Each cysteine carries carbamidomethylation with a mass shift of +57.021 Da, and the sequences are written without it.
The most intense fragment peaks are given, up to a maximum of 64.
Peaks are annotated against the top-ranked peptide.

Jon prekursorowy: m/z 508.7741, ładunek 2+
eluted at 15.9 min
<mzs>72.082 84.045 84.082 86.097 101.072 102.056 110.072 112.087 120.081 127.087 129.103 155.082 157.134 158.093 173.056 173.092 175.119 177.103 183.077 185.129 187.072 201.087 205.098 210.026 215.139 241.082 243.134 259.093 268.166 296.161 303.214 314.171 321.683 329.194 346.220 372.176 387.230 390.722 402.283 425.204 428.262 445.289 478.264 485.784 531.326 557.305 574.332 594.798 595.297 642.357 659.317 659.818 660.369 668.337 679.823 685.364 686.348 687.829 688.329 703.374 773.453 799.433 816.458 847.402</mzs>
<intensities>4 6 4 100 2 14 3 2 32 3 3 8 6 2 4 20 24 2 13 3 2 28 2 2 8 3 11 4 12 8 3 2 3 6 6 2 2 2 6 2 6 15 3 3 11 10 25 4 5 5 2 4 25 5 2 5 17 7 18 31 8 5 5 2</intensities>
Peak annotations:
ion	m/z
y1 +R	175.12
y2 +K[+43.0058]	346.22
y3 +V	445.29
y4 +E	574.33
y5 +E	703.37
y6 +I	816.46
b2 +EA	201.09
b3 +I	314.17
y1-17	158.09
y2-17	329.19
y3-17	428.26
y4-17	557.31
y5-18	685.36
y5-17	686.35
y6-17	799.43
b2-18	183.08
b3-18	296.16
b4-18	425.20
a1	102.06
a2	173.09
int(AI-28)	157.13
int(AI)	185.13
int(IE-28)	215.14
int(EE-18)	241.08
int(IE)	243.13
int(EE)	259.09
int(IEE)	372.18
imm(V)	72.08
imm(E-18)	84.05
imm(L/I)	86.10
imm(R-17)	112.09
Interpretation: EAIEEVK[+43.0058]R
Probability: 0.90
Molecular formula: C42H73N13O16; Precursor error: +3.8 ppm; Bond coverage: 6 of 7; Taxon: Candidatus Nitrospira; Measured neutral mass: 1015.534 Da

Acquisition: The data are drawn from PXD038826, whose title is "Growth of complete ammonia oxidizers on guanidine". Sample from Candidatus Nitrospira inopinata. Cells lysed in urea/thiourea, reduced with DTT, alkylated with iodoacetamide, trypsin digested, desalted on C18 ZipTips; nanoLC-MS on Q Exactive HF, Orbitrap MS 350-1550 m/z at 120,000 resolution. Protease used: trypsin. Instrument used: Q Exactive HF. Fragmentation used: HCD.